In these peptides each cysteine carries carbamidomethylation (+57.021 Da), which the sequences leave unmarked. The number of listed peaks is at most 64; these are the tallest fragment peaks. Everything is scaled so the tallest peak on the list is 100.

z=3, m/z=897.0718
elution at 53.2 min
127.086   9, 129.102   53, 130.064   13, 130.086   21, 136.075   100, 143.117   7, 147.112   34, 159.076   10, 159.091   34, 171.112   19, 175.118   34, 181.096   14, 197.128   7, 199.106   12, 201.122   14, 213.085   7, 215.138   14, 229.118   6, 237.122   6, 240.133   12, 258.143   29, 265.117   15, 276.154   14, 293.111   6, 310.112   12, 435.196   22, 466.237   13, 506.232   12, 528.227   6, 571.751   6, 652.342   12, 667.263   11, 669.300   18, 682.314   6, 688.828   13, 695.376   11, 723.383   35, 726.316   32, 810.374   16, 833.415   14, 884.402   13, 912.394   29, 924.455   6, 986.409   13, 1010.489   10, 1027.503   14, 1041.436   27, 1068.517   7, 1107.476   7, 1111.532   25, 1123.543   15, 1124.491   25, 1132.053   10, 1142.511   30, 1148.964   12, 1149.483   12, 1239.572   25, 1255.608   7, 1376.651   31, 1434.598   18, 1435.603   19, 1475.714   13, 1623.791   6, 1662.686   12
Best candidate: RYDAYGWETYEIDGHDLETVEK 99%
PTMs: none
Calculated mass: 2688.1980 Da
Precursor error: -1.6 ppm
Explained intensity: 59%
Backbone bonds with an ion: 14 of 21
Source protein: Transketolase (PTTT1_LOCUS46362, A0A8J9SVE5)
Location: 223-244
Observed mass: 2688.194 Da
Order taken from the database: R1-D3, Y10-E11, I12-D13, G14-H15, L17-E18, T19-V20
Peaks accounted for: 136.075 immonium Y, 129.102 y1-H2O, 147.112 y1, 159.091 immonium W, 726.316 b6, 258.143 y2-H2O, 912.394 b7, 1041.436 b8, 1124.491 b9-H2O, 435.196 b3, 130.086 y1-NH3, 1435.603 b11 M+1, 669.300 b5, 1434.598 b11, 265.117 internal-TY, 833.415 y7, 276.154 y2, 1027.503 y9, 201.122 internal-TV, 986.409 b16++, 884.402 a7, 1149.483 b19-NH3++, 506.232 b4, 310.112 internal-DGH, 1662.686 b13, 1010.489 y9-NH3, 1255.608 y11, 1107.476 b18++, 571.751 b9++, 293.111 internal-YE, 237.122 internal-TY-CO, 229.118 internal-ID

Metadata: This sample is of Phaeodactylum tricornutum origin. Experimental condition: material: cells. The peptides come from proteins digested with trypsin. The instrument in this experiment was Q Exactive Plus.